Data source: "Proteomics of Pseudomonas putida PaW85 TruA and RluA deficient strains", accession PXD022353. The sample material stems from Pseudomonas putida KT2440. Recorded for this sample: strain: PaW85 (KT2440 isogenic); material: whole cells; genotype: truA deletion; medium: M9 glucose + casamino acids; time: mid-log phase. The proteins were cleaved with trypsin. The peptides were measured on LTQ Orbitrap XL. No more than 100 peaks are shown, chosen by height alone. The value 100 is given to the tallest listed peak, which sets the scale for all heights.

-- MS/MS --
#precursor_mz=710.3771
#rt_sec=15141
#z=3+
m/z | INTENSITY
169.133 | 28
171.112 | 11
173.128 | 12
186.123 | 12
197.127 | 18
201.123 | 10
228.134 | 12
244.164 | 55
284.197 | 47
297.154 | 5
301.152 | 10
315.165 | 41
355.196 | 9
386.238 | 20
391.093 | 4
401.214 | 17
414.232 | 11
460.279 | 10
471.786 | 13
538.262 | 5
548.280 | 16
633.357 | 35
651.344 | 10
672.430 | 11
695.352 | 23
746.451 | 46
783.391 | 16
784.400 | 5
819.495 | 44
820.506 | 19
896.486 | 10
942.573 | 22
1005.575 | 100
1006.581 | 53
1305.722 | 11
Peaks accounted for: {"244.16": "y2", "633.36": "y5", "746.45": "y6", "942.57": "y8", "471.79": "y8(2+)", "171.11": "b2", "284.20": "b3", "355.20": "y3-H2O", "391.09": "internal C[+57.0215]DD"}
Best hit: GLLIASIEC[+57.0215]DDPVIFLEPK - strong, 90%
Molecular formula: C97H157N21O30S; Calculated monoisotopic mass: 2128.1126 Da; Intensity explained: 31%; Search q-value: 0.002; Neutral mass: 2128.109 Da; Order not fixed by the main ion series: G1-L2, I4-D11, P12-V13, F15-E17, P18-K19